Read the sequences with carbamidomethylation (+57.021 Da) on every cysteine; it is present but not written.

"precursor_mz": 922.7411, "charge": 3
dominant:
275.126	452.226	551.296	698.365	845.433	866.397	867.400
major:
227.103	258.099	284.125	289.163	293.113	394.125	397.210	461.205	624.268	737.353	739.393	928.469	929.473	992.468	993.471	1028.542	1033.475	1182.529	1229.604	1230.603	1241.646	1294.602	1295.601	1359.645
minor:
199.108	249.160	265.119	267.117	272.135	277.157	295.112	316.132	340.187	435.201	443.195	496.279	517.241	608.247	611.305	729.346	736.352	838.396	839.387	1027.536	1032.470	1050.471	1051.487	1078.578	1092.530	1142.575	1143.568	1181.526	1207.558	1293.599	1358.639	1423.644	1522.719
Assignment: HHWYLEPSMYESDVM(ox)FFVYNR
Estimated confidence: confident
Calculated mass: 2765.2043 Da
Intensity explained: 62%
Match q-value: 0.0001
Measured neutral mass: 2765.201 Da
Identified fragments: b6+ iso1 at 867.400, b6+ at 866.397, b2+ at 275.126, y3+ at 452.226, y6+ at 845.433, y5+ at 698.365, y4+ at 551.296, y7-CH4SO+ iso1 at 929.473, y7-CH4SO+ at 928.469, b5+ at 737.353, y7+ iso1 at 993.471, b3+ at 461.205, y7+ at 992.468, b4+ at 624.268, y2+ at 289.163, y10-CH4SO+ at 1229.604, y10+ iso2 at 1295.601, y10+ iso1 at 1294.602, y8-CH4SO+ iso1 at 1028.542, b8-H2O+ iso1 at 1033.475, y11-CH4SO+ iso1 at 1359.645, b8-H2O+ at 1032.470, b3-H2O+ at 443.195, b9+ at 1181.526, y8-CH4SO+ at 1027.536, LEP internal at 340.187, y2-NH3+ at 272.135, y10+ at 1293.599, y3-NH3+ at 435.201, y11-CH4SO+ at 1358.639, PSM internal at 316.132

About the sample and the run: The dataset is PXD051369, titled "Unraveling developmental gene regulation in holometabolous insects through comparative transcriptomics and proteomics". The sample originates from Bombyx mori. Conditions of this sample: material: whole animal; time: egg, freshly laid (white); stage: egg. The protease here was trypsin. Mass spectrometer Orbitrap Exploris 480, fragmentation HCD.